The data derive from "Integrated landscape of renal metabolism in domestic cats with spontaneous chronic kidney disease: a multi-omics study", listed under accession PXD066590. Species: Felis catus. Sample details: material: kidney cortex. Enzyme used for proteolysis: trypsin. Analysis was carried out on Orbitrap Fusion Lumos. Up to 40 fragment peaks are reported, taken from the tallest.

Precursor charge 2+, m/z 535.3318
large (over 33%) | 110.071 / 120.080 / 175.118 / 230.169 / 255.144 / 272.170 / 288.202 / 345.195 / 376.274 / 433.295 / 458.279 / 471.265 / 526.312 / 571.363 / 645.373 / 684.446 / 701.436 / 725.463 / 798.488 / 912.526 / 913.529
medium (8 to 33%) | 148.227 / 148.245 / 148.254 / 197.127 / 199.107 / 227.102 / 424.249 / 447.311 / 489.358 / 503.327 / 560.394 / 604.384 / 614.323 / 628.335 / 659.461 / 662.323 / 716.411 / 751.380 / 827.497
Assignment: [TMT6plex]-DLILNPR
Reliability: secure
Mods: a TMT 6/10/11-plex tag on the N-terminus
Chemical formula: C45[13C]4H85N12[15N]O13
Calculated mass: 1068.6494 Da
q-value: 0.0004
Order not shown by the fragments: none
Peak labels: 175.118 is y1, 230.169 is cleaved tag, 255.144 is y2-NH3, 272.170 is y2, 345.195 is b1, 458.279 is b2, 571.363 is b3, 684.446 is b4, 725.463 is y6, 798.488 is b5